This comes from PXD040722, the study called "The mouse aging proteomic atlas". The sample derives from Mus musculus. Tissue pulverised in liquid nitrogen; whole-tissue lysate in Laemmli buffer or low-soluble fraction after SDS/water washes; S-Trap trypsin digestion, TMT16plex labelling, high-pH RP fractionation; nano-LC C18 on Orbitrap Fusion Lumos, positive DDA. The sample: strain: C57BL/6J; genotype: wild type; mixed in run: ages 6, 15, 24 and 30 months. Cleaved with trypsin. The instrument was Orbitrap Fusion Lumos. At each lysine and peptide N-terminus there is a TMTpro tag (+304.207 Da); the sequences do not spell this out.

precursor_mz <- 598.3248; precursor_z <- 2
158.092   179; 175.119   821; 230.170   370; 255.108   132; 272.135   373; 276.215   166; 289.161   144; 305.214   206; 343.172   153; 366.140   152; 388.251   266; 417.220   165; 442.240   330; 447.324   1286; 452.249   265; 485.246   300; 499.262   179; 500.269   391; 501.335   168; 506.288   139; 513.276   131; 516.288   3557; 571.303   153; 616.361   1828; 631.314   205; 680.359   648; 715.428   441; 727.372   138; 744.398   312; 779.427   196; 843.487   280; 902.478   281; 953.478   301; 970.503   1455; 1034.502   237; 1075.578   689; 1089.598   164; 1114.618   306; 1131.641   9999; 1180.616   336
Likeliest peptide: M[Oxidation]IDVQNR, firm
Error: -0.1 ppm; Explained intensity: 36%; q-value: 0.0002; Source protein: GDP-L-fucose synthase (Gfus, P23591); Position in protein: 149-155
Fragment annotation:
y1-NH3: 158.092
y1: 175.119
y2-NH3: 272.135
y2: 289.161
tag ion: 305.214
y3: 417.220
b1: 452.249
y4-NH3: 499.262
b2-CH4SO: 501.335
y4: 516.288
b3-CH4SO: 616.361
y5: 631.314
b3: 680.359
b4-CH4SO: 715.428
y6-NH3: 727.372
y6: 744.398
b4: 779.427
b5-CH4SO: 843.487